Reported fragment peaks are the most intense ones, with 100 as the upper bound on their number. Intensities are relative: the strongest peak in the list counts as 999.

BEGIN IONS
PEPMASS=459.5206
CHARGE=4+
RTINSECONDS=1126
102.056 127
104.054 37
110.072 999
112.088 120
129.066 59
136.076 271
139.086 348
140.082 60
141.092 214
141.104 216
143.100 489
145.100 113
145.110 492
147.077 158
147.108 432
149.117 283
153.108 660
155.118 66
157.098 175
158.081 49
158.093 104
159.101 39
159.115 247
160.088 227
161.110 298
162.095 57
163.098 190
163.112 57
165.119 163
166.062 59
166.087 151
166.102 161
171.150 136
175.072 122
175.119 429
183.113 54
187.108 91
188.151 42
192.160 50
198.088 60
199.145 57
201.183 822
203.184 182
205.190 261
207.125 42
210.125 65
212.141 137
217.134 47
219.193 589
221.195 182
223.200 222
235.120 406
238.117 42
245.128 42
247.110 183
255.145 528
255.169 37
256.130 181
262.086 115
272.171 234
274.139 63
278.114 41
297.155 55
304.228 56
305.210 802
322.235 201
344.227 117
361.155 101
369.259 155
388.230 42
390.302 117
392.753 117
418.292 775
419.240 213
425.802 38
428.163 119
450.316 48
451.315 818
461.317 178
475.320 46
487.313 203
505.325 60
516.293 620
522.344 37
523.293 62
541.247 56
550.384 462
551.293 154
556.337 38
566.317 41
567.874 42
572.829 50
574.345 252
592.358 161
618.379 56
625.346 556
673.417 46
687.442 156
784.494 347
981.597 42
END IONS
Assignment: [+304.2054]-ISSVVM[+15.9949]NPHVK[+304.2054]
Confidence: 99%
Elemental formula: C67[13C]14H139N21[15N]2O22S
Calculated monoisotopic mass: 1834.0596 Da
Precursor mass error: -3.4 ppm
Residues the ladder does not order: M6-N7
Peak annotations: 451.315 y1, 550.384 y2, 687.442 y3, 344.227 y3^2+, 784.494 y4, 392.753 y4^2+, 523.293 y6^2+, 572.829 y7^2+, 418.292 b1, 505.325 b2, 592.358 b3, 487.313 b2-H2O, 574.345 b3-H2O, 673.417 b4-H2O, 390.302 a1, 256.130 internal-SSV-H2O, 274.139 internal-SSV, 361.155 internal-VM[+15.9949]N, 104.054 immonium M, 110.072 immonium H, 305.210 whole tag

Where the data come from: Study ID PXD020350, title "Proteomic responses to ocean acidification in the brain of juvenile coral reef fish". The sample analysed here came from Acanthochromis polyacanthus. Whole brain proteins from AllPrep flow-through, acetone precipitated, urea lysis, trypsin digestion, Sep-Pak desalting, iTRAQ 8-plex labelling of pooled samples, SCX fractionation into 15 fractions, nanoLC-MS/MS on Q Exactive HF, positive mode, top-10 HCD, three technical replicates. Conditions of this sample: material: whole brain; time: juvenile, 5 weeks old; extract: protein, tryptic peptides, SCX fractionated; mixed channels: control and elevated CO2 (short-term, long-term, inter-generational) for sensitive and tolerant parental phenotypes. Digestion protease: trypsin. Acquired on Q Exactive HF.